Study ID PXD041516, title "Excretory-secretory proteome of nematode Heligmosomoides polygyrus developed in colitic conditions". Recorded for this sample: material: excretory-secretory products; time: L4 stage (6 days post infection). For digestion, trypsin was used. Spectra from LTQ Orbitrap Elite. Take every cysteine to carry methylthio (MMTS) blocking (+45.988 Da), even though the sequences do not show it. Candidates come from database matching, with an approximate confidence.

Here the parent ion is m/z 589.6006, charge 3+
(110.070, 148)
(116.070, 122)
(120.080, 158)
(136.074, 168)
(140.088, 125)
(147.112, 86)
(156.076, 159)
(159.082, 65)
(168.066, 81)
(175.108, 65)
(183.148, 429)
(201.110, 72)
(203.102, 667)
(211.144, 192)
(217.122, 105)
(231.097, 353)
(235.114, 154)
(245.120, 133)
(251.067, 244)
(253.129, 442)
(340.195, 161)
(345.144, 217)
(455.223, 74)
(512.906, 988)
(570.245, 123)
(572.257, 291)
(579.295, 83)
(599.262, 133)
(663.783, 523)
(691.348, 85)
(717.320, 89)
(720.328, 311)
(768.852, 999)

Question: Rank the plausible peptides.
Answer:
* TEPIEVEDHFDTTPH [0.99]

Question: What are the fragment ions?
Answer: 156.076: y1 | 253.129: y2 | 455.223: y4 | 717.320: y6 | 599.262: y10 2+ | 663.783: y11 2+ | 720.328: y12 2+ | 768.852: y13 2+ | 512.906: y13 3+ | 231.097: b2 | 203.102: a2 | 183.148: int PI-CO | 211.144: int PI | 110.070: imm H | 120.080: imm F